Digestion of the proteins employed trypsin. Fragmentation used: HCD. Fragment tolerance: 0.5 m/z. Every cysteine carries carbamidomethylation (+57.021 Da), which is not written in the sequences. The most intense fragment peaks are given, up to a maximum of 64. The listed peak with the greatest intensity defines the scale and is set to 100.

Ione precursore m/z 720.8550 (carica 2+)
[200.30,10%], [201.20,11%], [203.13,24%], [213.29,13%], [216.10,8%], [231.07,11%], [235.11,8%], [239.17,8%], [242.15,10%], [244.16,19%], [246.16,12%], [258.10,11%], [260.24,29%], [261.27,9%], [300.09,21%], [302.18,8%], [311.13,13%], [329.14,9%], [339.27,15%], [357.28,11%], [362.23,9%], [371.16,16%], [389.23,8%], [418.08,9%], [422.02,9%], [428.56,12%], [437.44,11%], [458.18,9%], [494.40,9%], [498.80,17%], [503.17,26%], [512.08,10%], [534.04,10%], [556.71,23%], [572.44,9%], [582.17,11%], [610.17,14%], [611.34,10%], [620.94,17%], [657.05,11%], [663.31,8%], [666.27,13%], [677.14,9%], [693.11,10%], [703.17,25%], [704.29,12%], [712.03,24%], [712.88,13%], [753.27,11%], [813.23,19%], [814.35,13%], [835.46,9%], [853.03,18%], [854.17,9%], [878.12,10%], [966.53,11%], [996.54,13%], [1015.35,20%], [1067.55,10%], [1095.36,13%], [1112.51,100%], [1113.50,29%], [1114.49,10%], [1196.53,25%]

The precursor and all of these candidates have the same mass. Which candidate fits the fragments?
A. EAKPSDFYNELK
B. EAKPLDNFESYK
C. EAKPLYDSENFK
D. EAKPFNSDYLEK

The answer is A. Series b and y, matched ions: 11 for A, 7 for B, 6 for C and 7 for D.

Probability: 99%
Interpreted peaks:
- 260.24: y(2)
- 389.23: y(3)
- 503.17: y(4)
- 666.27: y(5)
- 813.23: y(6)
- 1015.35: y(8)
- 1112.51: y(9)
- 556.71: y(9) 2+
- 620.94: y(10) 2+
- 201.20: b(2)
- 329.14: b(3)
- 242.15: y(2)-H2O
- 371.16: y(3)-H2O
- 311.13: b(3)-H2O
- 610.17: b(6)-H2O
- 712.03: precursor-H2O 2+
- 1113.50: y(9) iso1